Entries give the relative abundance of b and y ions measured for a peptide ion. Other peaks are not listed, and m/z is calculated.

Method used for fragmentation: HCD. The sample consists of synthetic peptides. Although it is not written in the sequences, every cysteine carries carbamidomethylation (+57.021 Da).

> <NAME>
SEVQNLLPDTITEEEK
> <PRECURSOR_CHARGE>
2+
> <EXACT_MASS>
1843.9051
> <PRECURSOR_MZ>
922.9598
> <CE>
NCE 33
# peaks
147.113 = 5 (y1)
217.082 = 29 (b2)
276.155 = 3 (y2)
316.150 = 7 (b3)
534.241 = 6 (y4)
558.252 = 5 (b5)
635.288 = 13 (y5)
671.336 = 12 (b6)
748.372 = 5 (y6)
849.420 = 13 (y7)
1061.500 = 100 (y9)
1174.584 = 40 (y10)
1287.668 = 7 (y11)
1401.711 = 7 (y12)

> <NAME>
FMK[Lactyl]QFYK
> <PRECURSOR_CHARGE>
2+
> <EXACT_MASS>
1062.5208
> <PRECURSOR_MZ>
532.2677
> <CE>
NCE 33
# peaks
147.113 = 43 (y1)
279.116 = 6 (b2)
310.176 = 22 (y2)
393.213 = 4 (y5²⁺)
457.245 = 32 (y3)
458.733 = 9 (y6²⁺)
479.232 = 12 (b3)
585.303 = 23 (y4)
607.291 = 9 (b4)
785.419 = 100 (y5)
916.460 = 55 (y6)

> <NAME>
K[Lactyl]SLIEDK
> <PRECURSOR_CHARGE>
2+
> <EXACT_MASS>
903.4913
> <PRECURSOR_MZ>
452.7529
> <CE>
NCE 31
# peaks
147.113 = 100 (y1)
262.140 = 65 (y2)
288.155 = 40 (b2)
322.187 = 2 (b5²⁺)
379.700 = 1 (b6²⁺)
391.182 = 42 (y3)
401.239 = 48 (b3)
504.266 = 25 (y4)
514.324 = 7 (b4)
617.350 = 69 (y5)
643.366 = 3 (b5)
704.383 = 81 (y6)
758.393 = 4 (b6)

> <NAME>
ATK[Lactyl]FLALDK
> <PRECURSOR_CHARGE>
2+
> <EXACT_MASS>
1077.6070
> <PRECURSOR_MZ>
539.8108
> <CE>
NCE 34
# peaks
147.113 = 21 (y1)
173.092 = 15 (b2)
262.140 = 42 (y2)
373.208 = 8 (b3)
375.224 = 26 (y3)
446.261 = 53 (y4)
453.768 = 13 (y7²⁺)
504.292 = 7 (y8²⁺)
520.277 = 3 (b4)
559.345 = 38 (y5)
633.361 = 3 (b5)
706.413 = 100 (y6)
906.529 = 51 (y7)
1007.577 = 5 (y8)